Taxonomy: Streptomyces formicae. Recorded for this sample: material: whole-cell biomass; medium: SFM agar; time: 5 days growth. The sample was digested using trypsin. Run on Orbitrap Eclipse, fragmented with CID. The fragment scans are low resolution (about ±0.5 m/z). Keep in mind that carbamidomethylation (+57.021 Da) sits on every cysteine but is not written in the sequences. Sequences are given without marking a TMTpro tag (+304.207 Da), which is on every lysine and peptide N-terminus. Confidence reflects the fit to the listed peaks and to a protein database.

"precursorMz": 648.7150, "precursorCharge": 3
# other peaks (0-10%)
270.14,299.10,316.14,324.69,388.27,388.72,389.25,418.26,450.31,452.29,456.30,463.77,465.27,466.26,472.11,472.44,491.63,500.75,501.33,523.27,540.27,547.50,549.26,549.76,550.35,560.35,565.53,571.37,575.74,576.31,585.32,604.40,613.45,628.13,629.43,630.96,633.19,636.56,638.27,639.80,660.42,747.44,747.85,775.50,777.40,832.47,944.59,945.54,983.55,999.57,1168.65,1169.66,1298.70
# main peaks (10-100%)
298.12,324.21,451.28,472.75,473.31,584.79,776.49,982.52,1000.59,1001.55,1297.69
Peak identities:
ion	m/z
y3^2	324.21
b1	418.26
y1	451.28
y1+i	452.29
b6-H2O^2	456.30
y6-H2O^2	463.77
b6^2	465.27
y6^2	472.75
b7^2	500.75
b8-H2O^2	540.27
b8^2	549.26
y2	550.35
b9^2	584.79
y3-H2O	629.43
b3	660.42
b4	775.50
y4	776.49
y4+i	777.40
b5	832.47
y6	944.59
y6+i	945.54
b7-H2O	982.52
b7-H2O+i	983.55
b7	1000.59
b7+i	1001.55
b9	1168.65
y9	1169.66
b10	1297.69
b10+i	1298.70
Peptide call: LELDGPAPAEPVK (confidence 99%)
Mods: only the fixed ones
Explained intensity: 74%
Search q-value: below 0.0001
Source protein: Ig-like domain repeat protein (KY5_5117, A0A291QFC0)
Protein's organism: Streptomyces formicae
Precursor neutral mass: 1943.123 Da
Order taken from the database: E2-L3